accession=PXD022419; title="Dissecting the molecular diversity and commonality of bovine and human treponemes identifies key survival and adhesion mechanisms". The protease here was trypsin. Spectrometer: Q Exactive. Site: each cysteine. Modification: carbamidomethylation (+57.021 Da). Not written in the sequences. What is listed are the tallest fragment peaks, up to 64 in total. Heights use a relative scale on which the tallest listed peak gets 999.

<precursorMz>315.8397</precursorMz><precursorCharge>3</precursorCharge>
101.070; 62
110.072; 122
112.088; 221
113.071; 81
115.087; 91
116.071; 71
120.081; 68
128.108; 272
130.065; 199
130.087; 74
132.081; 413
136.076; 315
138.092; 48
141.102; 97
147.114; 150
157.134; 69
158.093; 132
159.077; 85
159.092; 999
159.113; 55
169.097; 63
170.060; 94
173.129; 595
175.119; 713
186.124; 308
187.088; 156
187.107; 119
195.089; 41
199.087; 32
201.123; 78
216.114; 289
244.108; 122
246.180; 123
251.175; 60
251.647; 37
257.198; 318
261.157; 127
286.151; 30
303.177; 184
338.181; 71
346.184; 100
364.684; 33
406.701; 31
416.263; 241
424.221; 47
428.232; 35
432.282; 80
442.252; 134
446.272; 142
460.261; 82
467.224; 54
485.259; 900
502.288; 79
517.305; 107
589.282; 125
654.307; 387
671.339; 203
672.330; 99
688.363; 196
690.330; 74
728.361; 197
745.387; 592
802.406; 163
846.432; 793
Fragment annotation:
175.119 → y1 +R
502.288 → y4 +GNR
251.647 → y4++
688.363 → y5 +W
745.387 → y6 +G
846.432 → y7 +T
201.123 → b2 +VT
158.093 → y1-NH3
428.232 → y3-NH3
485.259 → y4-NH3
671.339 → y5-NH3
728.361 → y6-NH3
364.684 → y6-NH3++
173.129 → a2
159.077 → int. TG
216.114 → int. GW-CO
244.108 → int. GW
112.088 → Imm-R-NH3
159.092 → Imm-W
Best match: VTGWGNRR
Match probability: 0.99
Other contenders: nothing close
PTMs: none
Chemical formula: C40H64N16O11
Monoisotopic mass: 944.4940 Da
Share of listed intensity explained: 52%
From protein: Prothrombin (F2, P00735)
Protein positions: 504-511
Neutral mass: 944.497 Da